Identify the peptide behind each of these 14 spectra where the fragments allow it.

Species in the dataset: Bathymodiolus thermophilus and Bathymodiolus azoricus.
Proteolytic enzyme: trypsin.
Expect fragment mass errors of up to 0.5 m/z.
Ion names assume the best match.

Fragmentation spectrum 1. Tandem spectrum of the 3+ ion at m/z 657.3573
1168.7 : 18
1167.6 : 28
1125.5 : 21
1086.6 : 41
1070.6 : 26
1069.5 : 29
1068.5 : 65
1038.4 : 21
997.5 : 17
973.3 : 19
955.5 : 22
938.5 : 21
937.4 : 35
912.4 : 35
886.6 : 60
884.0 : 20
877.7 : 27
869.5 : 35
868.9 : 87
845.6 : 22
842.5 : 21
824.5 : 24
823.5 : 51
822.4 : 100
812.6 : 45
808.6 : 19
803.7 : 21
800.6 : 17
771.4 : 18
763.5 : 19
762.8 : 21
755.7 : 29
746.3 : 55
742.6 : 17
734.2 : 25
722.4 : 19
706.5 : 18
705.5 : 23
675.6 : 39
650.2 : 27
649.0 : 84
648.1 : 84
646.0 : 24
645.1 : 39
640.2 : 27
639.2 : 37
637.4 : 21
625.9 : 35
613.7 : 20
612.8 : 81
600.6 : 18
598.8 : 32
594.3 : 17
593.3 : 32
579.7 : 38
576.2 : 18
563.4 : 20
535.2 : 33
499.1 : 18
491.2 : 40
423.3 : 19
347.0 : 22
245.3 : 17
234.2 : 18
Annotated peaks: 234.2 y2; 347.0 y3; 423.3 y9 2+; 563.4 b11 2+; 600.6 y12 2+; 612.8 b12 2+; 675.6 y7; 746.3 y8; 762.8 b16 2+; 771.4 b8; 803.7 b17-H2O 2+; 812.6 b17 2+; 845.6 y9; 868.9 b18 2+; 886.6 y18 2+; 912.4 b19 2+; 997.5 b10; 1086.6 y11; 1125.5 b11
Leading candidate: VVAN[Deamidated]GSNQIIQVADGGVLSK
Conf.: 0.70
Alternatives: VVANGSN[Deamidated]QIIQVADGGVLSK, probability 0.10
Too few site-determining ions to place the modification firmly.

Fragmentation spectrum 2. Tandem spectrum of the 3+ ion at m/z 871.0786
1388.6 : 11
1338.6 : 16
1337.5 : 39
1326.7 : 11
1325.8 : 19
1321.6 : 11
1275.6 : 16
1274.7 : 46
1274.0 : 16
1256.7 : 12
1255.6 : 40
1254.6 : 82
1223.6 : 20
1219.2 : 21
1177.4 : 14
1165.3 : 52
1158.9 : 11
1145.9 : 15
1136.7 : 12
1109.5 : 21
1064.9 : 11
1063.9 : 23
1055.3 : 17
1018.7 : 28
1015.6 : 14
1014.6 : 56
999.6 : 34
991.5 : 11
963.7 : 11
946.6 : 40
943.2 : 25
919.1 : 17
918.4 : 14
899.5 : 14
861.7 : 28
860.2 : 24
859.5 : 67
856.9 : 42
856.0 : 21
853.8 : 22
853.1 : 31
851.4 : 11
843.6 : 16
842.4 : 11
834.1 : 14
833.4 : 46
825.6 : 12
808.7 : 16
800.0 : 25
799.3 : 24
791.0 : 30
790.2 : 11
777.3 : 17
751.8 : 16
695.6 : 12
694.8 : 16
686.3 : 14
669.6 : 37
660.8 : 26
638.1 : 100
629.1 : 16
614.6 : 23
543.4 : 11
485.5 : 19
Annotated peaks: 485.5 y3; 638.1 y10 2+; 669.6 b12 2+; 694.8 y11 2+; 751.8 y12 2+; 799.3 b14 2+; 833.4 y13 2+ or b8; 842.4 y6; 856.9 b15 2+; 899.5 y7; 943.2 b17 2+; 946.6 b9; 963.7 y15 2+; 999.6 b18 2+; 1014.6 y8; 1015.6 y8 isotope; 1063.9 b19 2+; 1109.5 b10; 1145.9 b20 2+; 1177.4 y9; 1219.2 b21 2+; 1223.6 b11; 1274.7 y10; 1275.6 y10 isotope; 1337.5 b12; 1338.6 b12 isotope; 1388.6 y11
Leading candidate: KGNTGDIFIYNNPYN[Deamidated]GDIEYFR
Conf.: 0.99
Bond coverage: 14 of 21

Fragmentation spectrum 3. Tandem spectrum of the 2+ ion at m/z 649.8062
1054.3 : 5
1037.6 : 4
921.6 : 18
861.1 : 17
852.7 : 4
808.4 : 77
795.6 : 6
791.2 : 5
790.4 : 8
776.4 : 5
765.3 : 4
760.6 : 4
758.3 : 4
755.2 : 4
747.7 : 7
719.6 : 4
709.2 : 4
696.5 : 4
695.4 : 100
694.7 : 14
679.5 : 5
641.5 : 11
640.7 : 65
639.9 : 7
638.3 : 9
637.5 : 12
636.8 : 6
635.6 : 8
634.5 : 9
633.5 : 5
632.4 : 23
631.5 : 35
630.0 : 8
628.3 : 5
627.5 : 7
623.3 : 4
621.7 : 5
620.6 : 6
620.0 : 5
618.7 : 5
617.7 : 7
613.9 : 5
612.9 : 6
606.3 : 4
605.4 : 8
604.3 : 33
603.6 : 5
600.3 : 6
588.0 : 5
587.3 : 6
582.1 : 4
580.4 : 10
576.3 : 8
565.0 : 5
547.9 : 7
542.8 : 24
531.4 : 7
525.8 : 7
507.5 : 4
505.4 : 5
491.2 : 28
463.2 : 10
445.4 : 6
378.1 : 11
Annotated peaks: 378.1 b3; 463.2 a4; 491.2 b4; 542.8 y9 2+; 580.4 y5; 604.3 b5; 605.4 b5 isotope; 640.7 precursor-H2O 2+; 695.4 y6; 696.5 y6 isotope; 758.3 b7-H2O; 776.4 b7; 790.4 y7-H2O; 808.4 y7; 921.6 y8; 1037.6 b9
Leading candidate: VDYIIN[Deamidated]GNM[Oxidation]SR
Conf.: 0.95
Bond coverage: 7 of 10

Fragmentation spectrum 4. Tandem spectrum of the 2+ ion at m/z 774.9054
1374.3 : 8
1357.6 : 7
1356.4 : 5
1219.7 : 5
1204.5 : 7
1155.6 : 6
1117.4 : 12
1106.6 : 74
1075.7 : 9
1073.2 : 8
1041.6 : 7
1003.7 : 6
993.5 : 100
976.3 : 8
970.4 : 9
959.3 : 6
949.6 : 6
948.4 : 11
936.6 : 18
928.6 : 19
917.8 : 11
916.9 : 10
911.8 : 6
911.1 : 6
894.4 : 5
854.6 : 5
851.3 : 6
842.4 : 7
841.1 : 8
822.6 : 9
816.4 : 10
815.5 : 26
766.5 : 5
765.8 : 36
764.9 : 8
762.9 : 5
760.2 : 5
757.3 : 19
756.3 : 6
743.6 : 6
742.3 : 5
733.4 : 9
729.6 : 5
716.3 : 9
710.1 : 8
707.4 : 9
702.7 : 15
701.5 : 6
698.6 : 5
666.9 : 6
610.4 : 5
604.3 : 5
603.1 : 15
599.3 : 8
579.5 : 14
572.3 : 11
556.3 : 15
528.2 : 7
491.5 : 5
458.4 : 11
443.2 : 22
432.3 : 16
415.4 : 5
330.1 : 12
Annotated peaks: 458.4 y4; 572.3 y5; 701.5 y6; 733.4 b7; 765.8 precursor-H2O 2+; 815.5 y7; 816.4 y7 isotope; 928.6 y8; 976.3 b9; 1041.6 y9; 1155.6 y10
Leading candidate: GFGMNLINENPTLK selected as M+1
Conf.: 0.99
Bond coverage: 7 of 13

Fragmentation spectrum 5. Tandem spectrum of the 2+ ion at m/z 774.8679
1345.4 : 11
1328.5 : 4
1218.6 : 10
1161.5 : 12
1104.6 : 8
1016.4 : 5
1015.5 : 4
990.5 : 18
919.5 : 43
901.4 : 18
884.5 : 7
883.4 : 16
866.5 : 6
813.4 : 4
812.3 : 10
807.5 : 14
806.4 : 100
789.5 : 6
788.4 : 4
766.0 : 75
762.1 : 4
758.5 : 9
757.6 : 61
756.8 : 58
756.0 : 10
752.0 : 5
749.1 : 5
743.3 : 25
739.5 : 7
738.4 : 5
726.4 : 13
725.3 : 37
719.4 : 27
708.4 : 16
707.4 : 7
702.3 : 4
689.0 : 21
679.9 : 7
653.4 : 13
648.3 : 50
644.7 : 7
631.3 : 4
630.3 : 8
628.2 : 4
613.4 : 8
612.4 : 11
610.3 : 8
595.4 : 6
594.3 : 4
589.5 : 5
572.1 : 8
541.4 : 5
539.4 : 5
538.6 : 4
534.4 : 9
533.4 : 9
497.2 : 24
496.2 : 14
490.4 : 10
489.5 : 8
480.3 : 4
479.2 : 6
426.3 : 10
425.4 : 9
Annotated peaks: 496.2 y10 2+; 534.4 y5; 610.3 y13 2+; 630.3 b8; 648.3 y6; 653.4 y14 2+; 689.0 y15 2+; 702.3 y7-NH3; 719.4 y7; 725.3 b9-H2O; 726.4 b9-H2O isotope; 739.5 y16 2+; 743.3 b9; 766.0 precursor-H2O 2+; 788.4 y8-H2O; 806.4 y8; 807.5 y8 isotope; 812.3 b10-H2O; 883.4 b11-H2O; 901.4 b11; 919.5 y9; 990.5 y10; 1015.5 b12; 1104.6 y11; 1161.5 y12; 1218.6 y13; 1328.5 b15-NH3
Leading candidate: ATASGGNALSANSQN[Deamidated]GK
Conf.: 0.85
Alternatives: ATASGGNALSAN[Deamidated]SQNGK, probability 0.10
Too few site-determining ions to place the modification firmly.
Bond coverage: 12 of 16

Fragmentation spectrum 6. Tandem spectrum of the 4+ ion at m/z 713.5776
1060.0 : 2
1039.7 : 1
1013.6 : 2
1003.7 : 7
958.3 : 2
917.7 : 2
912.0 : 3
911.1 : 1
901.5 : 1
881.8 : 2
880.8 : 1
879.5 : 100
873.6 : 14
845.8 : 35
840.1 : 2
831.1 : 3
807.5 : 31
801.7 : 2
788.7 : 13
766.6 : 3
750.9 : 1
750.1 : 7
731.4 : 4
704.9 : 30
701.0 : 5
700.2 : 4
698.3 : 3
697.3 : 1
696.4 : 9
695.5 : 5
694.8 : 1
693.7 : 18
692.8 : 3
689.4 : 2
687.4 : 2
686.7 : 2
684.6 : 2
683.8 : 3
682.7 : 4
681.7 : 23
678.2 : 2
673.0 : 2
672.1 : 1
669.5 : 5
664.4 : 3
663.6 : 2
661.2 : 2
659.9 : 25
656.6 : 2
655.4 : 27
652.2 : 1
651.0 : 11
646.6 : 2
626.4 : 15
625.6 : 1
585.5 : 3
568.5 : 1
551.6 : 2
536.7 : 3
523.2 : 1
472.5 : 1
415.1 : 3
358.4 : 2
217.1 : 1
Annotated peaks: 358.4 y7 2+; 626.4 y18 3+; 664.4 y19 3+; 693.7 y20 3+; 695.5 b14-H2O 2+; 698.3 y7-NH3; 766.6 y15 2+; 807.5 y24 3+; 831.1 y16 2+; 845.8 y25 3+; 879.5 y26 3+
Leading candidate: TDTN[Deamidated]GNGISDSKESGNSDNELPAGTNKK
Conf.: 0.40
Alternatives: TDTNGN[Deamidated]GISDSKESGNSDNELPAGTNKK, probability 0.35; TDTNGNGISDSKESGNSDNELPAGTN[Deamidated]KK, probability 0.10; TDTNGNGISDSKESGNSDN[Deamidated]ELPAGTNKK, probability 0.10
Too few site-determining ions to place the modification firmly.

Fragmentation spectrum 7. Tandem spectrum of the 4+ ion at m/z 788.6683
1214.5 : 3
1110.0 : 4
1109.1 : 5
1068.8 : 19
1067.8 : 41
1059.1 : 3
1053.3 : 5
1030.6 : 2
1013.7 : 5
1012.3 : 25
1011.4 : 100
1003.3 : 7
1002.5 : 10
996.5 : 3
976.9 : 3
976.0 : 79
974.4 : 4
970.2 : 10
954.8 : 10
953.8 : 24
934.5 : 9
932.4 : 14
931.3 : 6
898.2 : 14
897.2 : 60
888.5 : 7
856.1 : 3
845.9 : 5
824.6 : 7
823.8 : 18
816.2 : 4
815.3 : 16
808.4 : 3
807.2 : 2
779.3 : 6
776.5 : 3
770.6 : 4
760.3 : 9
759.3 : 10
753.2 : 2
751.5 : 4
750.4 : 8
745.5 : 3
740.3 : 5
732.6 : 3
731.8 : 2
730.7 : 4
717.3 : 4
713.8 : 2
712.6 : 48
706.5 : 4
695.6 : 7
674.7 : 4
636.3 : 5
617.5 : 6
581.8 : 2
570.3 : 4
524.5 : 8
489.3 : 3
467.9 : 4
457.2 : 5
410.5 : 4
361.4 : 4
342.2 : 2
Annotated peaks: 361.4 y3; 489.3 y4; 570.3 b5-NH3; 712.6 y19-H2O 3+ or y6-H2O; 759.3 b21 3+; 815.3 b7; 816.2 b7 isotope; 932.4 y25 3+; 934.5 y8; 970.2 y26-H2O 3+ or y26-NH3 3+; 976.0 y26 3+
Leading candidate: ILMNDIDLAHISKPVLSEN[Deamidated]IGFLQQEGR
Conf.: 0.55
Alternatives: ILMN[Deamidated]DIDLAHISKPVLSENIGFLQQEGR, probability 0.15; ILMNDIDLAHISKPVLSENIGFLQQEGR selected as M+1, probability 0.10

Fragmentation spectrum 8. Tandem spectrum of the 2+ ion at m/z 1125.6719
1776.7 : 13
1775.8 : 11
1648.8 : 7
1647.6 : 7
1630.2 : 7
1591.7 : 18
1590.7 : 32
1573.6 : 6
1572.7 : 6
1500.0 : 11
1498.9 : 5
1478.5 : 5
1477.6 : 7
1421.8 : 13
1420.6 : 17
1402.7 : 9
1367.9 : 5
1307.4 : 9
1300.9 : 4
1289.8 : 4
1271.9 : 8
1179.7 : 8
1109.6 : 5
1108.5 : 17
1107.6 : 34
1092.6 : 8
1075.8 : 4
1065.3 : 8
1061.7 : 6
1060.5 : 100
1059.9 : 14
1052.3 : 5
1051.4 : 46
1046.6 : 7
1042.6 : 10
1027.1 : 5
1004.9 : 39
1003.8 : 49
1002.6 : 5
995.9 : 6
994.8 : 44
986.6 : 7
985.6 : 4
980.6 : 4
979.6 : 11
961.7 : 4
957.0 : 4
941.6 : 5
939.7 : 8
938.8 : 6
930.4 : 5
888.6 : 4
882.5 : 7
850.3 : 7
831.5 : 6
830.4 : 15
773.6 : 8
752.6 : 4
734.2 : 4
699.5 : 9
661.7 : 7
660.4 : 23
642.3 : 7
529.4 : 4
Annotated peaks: 642.3 y6-H2O; 660.4 y6; 734.2 b7-H2O; 830.4 y8; 831.5 y8 isotope; 979.6 b9; 980.6 b9 isotope; 1059.9 b20 2+; 1092.6 b10; 1179.7 b11; 1289.8 b12-H2O; 1307.4 b12; 1402.7 b13-H2O; 1420.6 b13; 1421.8 b13 isotope; 1477.6 b14; 1478.5 b14 isotope; 1498.9 y14; 1572.7 b15-H2O; 1573.6 b15-H2O isotope; 1590.7 b15; 1591.7 b15 isotope; 1647.6 b16; 1648.8 b16 isotope; 1775.8 b17; 1776.7 b17 isotope
Leading candidate: EIPLSVINILSQLGLGKTELL
Conf.: 0.99
Bond coverage: 11 of 20
Peptide ends: one end was not made by the enzyme

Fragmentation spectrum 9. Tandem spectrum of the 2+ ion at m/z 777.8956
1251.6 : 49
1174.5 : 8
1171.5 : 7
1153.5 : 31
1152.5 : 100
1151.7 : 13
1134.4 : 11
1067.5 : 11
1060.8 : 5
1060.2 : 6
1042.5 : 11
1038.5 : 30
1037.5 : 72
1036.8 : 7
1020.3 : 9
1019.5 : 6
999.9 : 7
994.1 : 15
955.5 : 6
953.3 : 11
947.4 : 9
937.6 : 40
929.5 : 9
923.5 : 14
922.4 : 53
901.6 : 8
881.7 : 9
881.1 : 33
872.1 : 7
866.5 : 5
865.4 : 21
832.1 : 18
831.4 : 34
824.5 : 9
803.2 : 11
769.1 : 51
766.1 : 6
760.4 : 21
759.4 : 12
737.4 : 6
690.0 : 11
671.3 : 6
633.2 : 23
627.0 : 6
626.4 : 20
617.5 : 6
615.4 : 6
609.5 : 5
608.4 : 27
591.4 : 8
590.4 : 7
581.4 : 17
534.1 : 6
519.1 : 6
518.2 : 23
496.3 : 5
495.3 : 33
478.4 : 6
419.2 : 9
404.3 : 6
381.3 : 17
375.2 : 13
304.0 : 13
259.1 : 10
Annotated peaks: 304.0 b3; 375.2 a4; 381.3 y3; 495.3 y4; 496.3 y4 isotope; 518.2 b5; 519.1 b5 isotope; 590.4 y5-H2O; 591.4 y5-NH3; 608.4 y5; 609.5 y5 isotope; 615.4 b6-H2O; 626.4 y12 2+; 633.2 b6; 759.4 b8-H2O; 760.4 y7-H2O or b8-NH3; 769.1 precursor-H2O 2+; 865.4 y8; 866.5 y8 isotope; 922.4 y9; 923.5 y9 isotope; 929.5 b10-H2O; 947.4 b10; 1019.5 y10-H2O; 1037.5 y10; 1038.5 y10 isotope; 1042.5 b11-H2O; 1152.5 y11; 1153.5 y11 isotope; 1174.5 b12; 1251.6 y12
Leading candidate: FGVVDN[Deamidated]GSGILNFSK
Conf.: 0.98
Bond coverage: 8 of 14

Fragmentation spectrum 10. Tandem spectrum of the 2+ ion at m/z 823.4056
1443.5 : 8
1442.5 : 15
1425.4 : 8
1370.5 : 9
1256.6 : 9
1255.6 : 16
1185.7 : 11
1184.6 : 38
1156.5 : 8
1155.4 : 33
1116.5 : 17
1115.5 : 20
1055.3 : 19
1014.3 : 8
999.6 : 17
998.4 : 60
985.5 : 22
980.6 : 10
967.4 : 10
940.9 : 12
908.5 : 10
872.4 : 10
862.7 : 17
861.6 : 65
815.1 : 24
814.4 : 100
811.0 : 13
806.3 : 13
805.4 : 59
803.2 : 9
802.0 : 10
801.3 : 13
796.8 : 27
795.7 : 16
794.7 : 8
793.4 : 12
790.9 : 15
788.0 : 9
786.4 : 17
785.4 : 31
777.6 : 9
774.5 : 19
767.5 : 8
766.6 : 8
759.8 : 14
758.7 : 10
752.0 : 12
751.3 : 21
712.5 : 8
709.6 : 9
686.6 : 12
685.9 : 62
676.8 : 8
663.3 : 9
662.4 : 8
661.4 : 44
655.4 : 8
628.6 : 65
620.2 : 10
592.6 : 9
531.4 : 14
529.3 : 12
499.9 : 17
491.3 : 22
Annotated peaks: 491.3 y5; 499.9 y10 2+; 620.2 a6; 628.6 y12 2+; 661.4 y7; 662.4 y7 isotope; 685.9 y13 2+; 751.3 y14 2+; 774.5 y8; 785.4 b7; 786.4 b7 isotope; 814.4 precursor-H2O 2+; 861.6 y9; 862.7 y9 isotope; 872.4 b8; 967.4 b9-H2O; 980.6 y10-H2O; 985.5 b9; 998.4 y10; 999.6 y10 isotope; 1155.4 b11; 1156.5 b11 isotope; 1184.6 y11; 1185.7 y11 isotope; 1255.6 y12; 1256.6 y12 isotope; 1370.5 y13
Leading candidate: SGMN[Deamidated]AWHSLGLSTVGK
Conf.: 0.98
Bond coverage: 9 of 15

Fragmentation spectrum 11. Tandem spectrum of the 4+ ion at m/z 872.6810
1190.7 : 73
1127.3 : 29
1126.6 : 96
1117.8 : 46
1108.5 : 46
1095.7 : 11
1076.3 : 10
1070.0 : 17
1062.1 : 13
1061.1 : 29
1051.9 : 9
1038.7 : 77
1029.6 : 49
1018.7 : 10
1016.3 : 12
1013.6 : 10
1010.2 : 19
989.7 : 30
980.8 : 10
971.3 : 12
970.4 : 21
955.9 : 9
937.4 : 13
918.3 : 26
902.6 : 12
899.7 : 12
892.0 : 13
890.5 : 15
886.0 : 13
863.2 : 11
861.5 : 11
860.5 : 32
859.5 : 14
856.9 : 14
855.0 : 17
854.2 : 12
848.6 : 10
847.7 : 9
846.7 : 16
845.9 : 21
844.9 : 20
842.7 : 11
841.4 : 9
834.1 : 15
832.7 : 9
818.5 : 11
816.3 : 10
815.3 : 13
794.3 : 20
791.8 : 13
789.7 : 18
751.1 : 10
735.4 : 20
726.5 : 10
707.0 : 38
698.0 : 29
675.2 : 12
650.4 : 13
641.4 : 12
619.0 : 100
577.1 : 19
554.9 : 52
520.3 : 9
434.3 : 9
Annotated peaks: 434.3 y4; 554.9 y10 2+; 619.0 y11 2+; 650.4 b11 2+; 707.0 b12 2+; 735.4 y7; 815.3 b7; 845.9 y15 2+; 899.7 b16 2+; 902.6 y16 2+; 955.9 b17 2+; 1010.2 y18 2+; 1013.6 b18 2+; 1038.7 y19 2+; 1070.0 b19 2+; 1108.5 y10; 1117.8 b20-H2O 2+; 1126.6 b20 2+; 1190.7 b21 2+
Leading candidate: EAHFTQTPEEELGNTLLDILKPYIDADN[Deamidated]GSR
Conf.: 0.90
Bond coverage: 13 of 30

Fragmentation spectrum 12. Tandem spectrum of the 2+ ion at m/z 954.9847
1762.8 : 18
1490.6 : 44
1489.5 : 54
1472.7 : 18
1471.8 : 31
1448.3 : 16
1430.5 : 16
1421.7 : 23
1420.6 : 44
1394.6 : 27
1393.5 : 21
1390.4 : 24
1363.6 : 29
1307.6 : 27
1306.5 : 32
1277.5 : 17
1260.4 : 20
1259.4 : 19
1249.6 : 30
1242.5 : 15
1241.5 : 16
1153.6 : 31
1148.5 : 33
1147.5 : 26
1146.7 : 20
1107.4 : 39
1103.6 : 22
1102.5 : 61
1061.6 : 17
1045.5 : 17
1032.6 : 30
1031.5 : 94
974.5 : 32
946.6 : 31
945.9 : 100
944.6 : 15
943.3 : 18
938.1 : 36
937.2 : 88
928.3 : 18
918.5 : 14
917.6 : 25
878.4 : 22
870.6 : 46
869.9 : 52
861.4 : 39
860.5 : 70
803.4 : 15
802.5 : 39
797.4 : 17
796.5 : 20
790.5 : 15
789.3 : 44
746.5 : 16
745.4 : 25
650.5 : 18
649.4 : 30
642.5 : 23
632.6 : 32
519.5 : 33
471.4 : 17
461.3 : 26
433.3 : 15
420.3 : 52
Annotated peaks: 461.3 y4; 649.4 b6; 745.4 b7-NH3; 802.5 y15 2+; 860.5 y8; 861.4 y8 isotope; 917.6 y17-H2O 2+; 945.9 precursor-H2O 2+; 1031.5 b10-H2O; 1032.6 b10-H2O isotope; 1147.5 y11; 1430.5 b14-H2O; 1762.8 b17
Leading candidate: GFTLDN[Deamidated]LSAENATLSNLK
Conf.: 0.80

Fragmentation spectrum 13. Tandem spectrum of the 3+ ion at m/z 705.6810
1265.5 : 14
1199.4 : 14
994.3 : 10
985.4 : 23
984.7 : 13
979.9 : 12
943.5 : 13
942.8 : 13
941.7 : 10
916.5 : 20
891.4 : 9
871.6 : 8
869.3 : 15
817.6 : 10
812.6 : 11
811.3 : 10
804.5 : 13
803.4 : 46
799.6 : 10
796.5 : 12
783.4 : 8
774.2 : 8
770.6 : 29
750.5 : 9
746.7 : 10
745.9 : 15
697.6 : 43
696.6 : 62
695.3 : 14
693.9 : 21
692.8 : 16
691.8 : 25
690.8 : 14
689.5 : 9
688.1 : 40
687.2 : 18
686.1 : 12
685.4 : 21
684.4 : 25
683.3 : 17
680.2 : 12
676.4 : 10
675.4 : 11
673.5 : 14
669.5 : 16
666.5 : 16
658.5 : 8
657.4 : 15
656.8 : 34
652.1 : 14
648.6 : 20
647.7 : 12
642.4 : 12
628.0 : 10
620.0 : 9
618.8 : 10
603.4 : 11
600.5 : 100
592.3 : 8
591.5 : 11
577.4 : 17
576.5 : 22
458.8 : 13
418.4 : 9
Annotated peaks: 458.8 y9 2+; 576.5 y5; 600.5 b10 2+; 656.8 b11 2+; 689.5 y6; 770.6 b14 2+; 803.4 y8; 804.5 y8 isotope; 871.6 b16 2+; 916.5 y9; 994.3 y18 2+; 1199.4 b10
Leading candidate: QDNIEQEENVLGGLN[Deamidated]SNLK
Conf.: 0.65
Alternatives: QDNIEQEENVLGGLNSN[Deamidated]LK, probability 0.20
Too few site-determining ions to place the modification firmly.

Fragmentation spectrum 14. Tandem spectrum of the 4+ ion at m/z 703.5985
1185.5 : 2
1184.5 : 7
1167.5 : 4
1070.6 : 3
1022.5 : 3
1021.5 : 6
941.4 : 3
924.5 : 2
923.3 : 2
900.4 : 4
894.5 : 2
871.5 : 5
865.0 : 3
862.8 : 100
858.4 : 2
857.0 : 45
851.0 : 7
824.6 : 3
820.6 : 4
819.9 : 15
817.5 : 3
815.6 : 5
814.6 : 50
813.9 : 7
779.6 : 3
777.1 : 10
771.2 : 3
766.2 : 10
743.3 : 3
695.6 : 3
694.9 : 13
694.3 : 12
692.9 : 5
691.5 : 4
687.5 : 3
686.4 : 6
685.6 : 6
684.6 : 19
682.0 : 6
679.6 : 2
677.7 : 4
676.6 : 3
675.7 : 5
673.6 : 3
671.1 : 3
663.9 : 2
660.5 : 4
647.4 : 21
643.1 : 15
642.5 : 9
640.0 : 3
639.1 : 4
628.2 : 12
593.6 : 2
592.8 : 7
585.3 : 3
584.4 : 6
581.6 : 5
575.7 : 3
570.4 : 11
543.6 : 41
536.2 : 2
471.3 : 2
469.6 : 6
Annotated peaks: 543.6 y14 3+; 570.4 y10 2+; 628.2 y11 2+; 684.6 y12 2+; 766.2 y13 2+; 777.1 y20 3+; 814.6 y14 2+; 819.9 y21 3+; 862.8 y22 3+; 941.4 b8; 1070.6 b9; 1184.5 b10; 1185.5 b10 isotope
Leading candidate: LLQETKLDENPYIDSN[Deamidated]GDVNKNYK
Conf.: 0.50
Alternatives: LLQETKLDENPYIDSNGDVNKN[Deamidated]YK, probability 0.20; LLQETKLDENPYIDSNGDVN[Deamidated]KNYK, probability 0.20
Too few site-determining ions to place the modification firmly.